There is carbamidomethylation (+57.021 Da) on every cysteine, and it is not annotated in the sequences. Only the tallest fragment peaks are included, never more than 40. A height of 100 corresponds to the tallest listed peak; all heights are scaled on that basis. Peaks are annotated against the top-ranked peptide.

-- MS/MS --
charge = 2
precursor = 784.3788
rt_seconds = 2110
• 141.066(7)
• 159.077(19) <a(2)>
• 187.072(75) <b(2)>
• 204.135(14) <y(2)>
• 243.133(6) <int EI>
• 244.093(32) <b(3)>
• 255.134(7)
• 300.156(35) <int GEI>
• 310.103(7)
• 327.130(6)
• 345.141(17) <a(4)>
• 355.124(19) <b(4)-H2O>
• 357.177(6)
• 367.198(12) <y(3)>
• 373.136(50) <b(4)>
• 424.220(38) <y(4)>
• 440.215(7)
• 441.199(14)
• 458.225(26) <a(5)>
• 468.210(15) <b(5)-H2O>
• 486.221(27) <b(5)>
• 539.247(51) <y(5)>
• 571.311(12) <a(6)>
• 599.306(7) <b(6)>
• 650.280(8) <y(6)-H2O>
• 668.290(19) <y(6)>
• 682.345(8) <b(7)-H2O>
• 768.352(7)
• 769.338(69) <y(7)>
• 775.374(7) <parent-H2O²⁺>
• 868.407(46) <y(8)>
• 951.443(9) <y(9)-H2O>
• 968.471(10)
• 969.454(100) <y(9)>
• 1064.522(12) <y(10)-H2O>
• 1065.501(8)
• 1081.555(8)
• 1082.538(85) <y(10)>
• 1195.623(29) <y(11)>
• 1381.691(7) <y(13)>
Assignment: GEGEILTVTEN[Deamidated]GYGK
How sure: 99%
Lower-ranked matches: n/a
Mods: deamidation on N11
Molecular formula: C67H106N16O27
Error: +1.1 ppm
Share of listed intensity explained: 91%
Bonds covered: 12 of 14
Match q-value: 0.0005
Protein: DNA gyrase subunit A (gyrA, A0A6L9JT02)
Position in protein: 740-754
Precursor neutral mass: 1566.743 Da

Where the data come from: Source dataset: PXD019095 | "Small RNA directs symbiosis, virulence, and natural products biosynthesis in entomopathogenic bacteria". The sample comes from Photorhabdus laumondii. The protease here was trypsin. Data were collected on Q Exactive.